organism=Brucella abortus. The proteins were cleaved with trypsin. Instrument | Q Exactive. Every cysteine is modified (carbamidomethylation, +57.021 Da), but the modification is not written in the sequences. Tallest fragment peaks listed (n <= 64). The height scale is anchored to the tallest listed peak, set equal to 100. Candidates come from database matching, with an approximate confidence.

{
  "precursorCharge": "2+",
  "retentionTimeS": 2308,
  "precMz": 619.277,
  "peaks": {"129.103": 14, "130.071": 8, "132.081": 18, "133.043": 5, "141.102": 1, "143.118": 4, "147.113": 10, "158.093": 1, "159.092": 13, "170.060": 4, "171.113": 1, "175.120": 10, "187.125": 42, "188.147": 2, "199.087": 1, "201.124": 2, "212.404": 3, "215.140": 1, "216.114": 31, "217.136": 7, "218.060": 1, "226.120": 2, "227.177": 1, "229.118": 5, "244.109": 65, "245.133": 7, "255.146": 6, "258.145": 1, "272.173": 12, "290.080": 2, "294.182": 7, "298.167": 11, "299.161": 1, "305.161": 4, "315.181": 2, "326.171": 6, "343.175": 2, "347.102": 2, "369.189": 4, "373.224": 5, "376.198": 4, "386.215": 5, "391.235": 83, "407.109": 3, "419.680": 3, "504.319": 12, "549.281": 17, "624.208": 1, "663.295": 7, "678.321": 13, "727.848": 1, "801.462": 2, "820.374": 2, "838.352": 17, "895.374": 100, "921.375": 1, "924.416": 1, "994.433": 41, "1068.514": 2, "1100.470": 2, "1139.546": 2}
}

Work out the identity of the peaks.
175.120 is y1+ +R, 272.173 is y2+ +P, 386.215 is y3+ +N, 549.281 is y4+ +Y, 678.321 is y5+ +E, 838.352 is y6+ +C, 419.680 is y6++, 895.374 is y7+ +G, 994.433 is y8+ +V, 244.109 is b2+ +GW, 343.175 is b3+ +V, 158.093 is y1-NH3+, 255.146 is y2-NH3+, 369.189 is y3-NH3+, 216.114 is a2+, 315.181 is a3+, 218.060 is int GC, 290.080 is int CE, 347.102 is int GCE, 133.043 is C(cam) immonium, 159.092 is W immonium

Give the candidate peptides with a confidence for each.
1. GWVGCEYNPR (confidence 0.99)

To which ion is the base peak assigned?
Identity of m/z 895.374: y7+ - the last 7 residues (GCEYNPR), charge 1+.

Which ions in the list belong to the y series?
y1, y2, y3, y4, y5, y6, y7 and y8.

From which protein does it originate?
Hydroxypyruvate isomerase, hypothetical (BruAb2_0143, Q579U5), residues 234 to 243.